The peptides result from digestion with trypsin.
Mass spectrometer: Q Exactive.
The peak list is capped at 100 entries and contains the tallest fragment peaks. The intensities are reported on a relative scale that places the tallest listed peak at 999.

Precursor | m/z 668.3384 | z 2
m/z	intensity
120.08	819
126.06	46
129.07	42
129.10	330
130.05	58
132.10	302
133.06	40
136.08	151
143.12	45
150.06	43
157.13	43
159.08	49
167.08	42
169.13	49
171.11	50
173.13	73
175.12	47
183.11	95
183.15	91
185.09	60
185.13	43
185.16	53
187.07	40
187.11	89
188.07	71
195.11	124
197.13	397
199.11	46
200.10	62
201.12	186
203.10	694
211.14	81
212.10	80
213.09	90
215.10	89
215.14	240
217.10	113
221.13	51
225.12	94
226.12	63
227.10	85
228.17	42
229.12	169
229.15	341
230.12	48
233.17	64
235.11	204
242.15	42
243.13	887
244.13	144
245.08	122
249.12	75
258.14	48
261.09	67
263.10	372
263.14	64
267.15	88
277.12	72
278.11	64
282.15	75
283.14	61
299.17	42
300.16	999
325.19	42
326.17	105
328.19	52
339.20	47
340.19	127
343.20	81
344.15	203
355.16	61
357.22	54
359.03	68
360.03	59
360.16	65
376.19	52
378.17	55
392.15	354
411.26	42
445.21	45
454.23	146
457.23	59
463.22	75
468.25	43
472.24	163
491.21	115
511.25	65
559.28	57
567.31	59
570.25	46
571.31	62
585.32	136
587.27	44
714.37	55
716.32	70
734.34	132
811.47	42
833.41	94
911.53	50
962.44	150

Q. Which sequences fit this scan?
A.
  FDEVKDVELEL (99%)

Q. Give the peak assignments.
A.
243.13 → y2-H2O
120.08 → imm(F)
263.10 → b2
392.15 → b3
132.10 → y1
235.11 → a2
344.15 → internal-DEV
472.24 → internal-DEVK
962.44 → b8
734.34 → b6
491.21 → b4
833.41 → b7
343.20 → internal-VKD
463.22 → a4
716.32 → b6-H2O
457.23 → internal-DVEL

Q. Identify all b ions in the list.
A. b2, b3, b4, b6, b7 and b8.

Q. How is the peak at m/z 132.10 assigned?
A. The peak at m/z 132.10 is the ion y1, which here means the last residue (L), charge 1+.

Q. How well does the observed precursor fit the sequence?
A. Theory gives m/z 668.3376; the error is then +1.3 ppm.